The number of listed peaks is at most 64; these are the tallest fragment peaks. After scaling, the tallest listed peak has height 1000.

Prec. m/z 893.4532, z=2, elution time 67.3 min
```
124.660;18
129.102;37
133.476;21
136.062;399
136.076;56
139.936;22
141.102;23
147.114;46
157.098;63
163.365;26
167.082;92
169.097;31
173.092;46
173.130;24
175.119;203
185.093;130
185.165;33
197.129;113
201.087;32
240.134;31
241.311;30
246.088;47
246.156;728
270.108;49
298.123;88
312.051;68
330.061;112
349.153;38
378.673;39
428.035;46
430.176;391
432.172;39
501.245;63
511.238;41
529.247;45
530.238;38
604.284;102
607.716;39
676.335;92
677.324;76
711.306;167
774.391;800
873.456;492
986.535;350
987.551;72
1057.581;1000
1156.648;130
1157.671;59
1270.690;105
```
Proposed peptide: EAPSMNVALVGLGWDAR
Probability: 99%
Lower-ranked matches: none close
Precursor mass error: +2.2 ppm
Intensity explained: 71%
Measured neutral mass: 1784.892 Da
Residues the ladder does not order: E1-A2, P3-M5, G11-L12, G13-D15
Annotated peaks:
y10 1057.581
y7 774.391
y2 246.156
y8 873.456
int PSMN 430.176
y9 986.535
y1 175.119
int PS 185.093
y11 1156.648
y12 1270.690
y5 604.284
int PS-H2O 167.082
int VG 157.098
a2 173.092
y4-H2O 529.247
y4-NH3 530.238
int VG-CO 129.102
b2 201.087
int AP 169.097
int AP-CO 141.102

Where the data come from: Cleavage enzyme: trypsin.